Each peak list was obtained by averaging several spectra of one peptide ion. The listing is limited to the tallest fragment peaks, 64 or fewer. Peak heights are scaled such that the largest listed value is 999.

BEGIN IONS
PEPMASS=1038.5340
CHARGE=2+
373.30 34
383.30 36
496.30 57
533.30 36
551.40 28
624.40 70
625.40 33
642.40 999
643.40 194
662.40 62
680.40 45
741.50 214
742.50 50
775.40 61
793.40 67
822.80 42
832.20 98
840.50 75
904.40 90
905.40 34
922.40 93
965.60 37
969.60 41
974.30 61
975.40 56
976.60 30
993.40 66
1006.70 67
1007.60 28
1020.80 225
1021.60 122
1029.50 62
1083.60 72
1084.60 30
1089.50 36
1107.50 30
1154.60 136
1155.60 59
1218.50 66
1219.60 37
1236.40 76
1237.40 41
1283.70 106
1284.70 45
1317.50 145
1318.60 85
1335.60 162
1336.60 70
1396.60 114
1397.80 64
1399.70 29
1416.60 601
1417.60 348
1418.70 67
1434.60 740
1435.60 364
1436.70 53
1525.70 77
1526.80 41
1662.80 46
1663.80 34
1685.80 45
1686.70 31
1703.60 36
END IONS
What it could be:
* EGQVHELEANEVVPGDILK	99%
Chemical formula: C90H146N24O32
Theoretical neutral mass: 2075.0535 Da
Intensity explained: 82%
Source protein: Plasma membrane ATPase 1 (pma1, P09627)
Species: Schizosaccharomyces pombe
Order not fixed by the main ion series: E1-V4, P14-D16, I17-K19
Peak identities:
* 373.30 = y3 +ILK
* 642.40 = y6 +PGD
* 741.50 = y7 +V
* 840.50 = y8 +V
* 969.60 = y9 +E
* 1083.60 = y10 +N
* 1154.60 = y11 +A
* 1283.70 = y12 +E
* 1396.60 = y13 +L
* 1525.70 = y14 +E
* 1662.80 = y15 +H
* 832.20 = y15^2
* 680.40 = b6
* 793.40 = b7 +L
* 922.40 = b8 +E
* 993.40 = b9 +A
* 1107.50 = b10 +N
* 1236.40 = b11 +E
* 1335.60 = b12 +V
* 1434.60 = b13 +V
* 624.40 = y6-H2O
* 662.40 = b6-H2O
* 775.40 = b7-H2O
* 904.40 = b8-H2O
* 1089.50 = b10-H2O
* 1218.50 = b11-H2O
* 1317.50 = b12-H2O
* 1416.60 = b13-H2O
* 1685.80 = b16-H2O
* 1029.50 = p-H2O^2
* 643.40 = y6+i
* 742.50 = y7+i
* 1084.60 = y10+i
* 1155.60 = y11+i
* 1237.40 = b11+i
* 1284.70 = y12+i
* 1336.60 = b12+i
* 1417.60 = b13-H2O+i
* 1435.60 = b13+i
* 1526.80 = y14+i
* 1663.80 = y15+i

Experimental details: Organism of origin: Schizosaccharomyces pombe. Fragmentation was carried out by CID. MS2 resolution: low (0.5 m/z tolerance).